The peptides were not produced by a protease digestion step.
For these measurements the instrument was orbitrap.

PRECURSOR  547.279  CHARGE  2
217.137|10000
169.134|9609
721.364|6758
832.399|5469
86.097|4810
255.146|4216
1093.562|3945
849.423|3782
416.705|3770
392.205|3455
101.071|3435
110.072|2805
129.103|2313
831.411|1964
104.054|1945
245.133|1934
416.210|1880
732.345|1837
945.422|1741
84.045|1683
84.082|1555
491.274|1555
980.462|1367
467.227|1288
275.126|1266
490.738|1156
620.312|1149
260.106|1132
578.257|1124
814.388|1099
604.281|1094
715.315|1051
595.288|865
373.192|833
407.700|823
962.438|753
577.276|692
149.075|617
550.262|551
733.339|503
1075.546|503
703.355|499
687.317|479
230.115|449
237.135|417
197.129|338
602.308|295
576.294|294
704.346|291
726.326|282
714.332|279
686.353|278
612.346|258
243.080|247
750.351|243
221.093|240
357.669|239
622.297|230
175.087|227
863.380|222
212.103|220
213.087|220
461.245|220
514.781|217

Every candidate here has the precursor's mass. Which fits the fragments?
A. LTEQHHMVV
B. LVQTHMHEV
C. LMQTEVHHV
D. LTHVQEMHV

C, namely LMQTEVHHV. Matched b and y ions by option: 2 for A, 2 for B, 10 for C and 3 for D.

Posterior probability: 99%
Explained peaks: y2 = 255.146, y3 = 392.205, y4 = 491.274, y5 = 620.312, y6 = 721.364, y7 = 849.423, y8 = 980.462, y8 2+ = 490.738, b2 = 245.133, b3 = 373.192, y2-H2O = 237.135, y5-H2O = 602.308, y6-H2O = 703.355, y7-H2O = 831.411, y7-NH3 = 832.399, y7-H2O 2+ = 416.210, y7-NH3 2+ = 416.705, a2 = 217.137, int QT-H2O = 212.103, int QT = 230.115, int MQ = 260.106, int HH = 275.126, int TEVH = 467.227, E-H2O immonium = 84.045, L/I immonium = 86.097, Q immonium = 101.071, M immonium = 104.054, H immonium = 110.072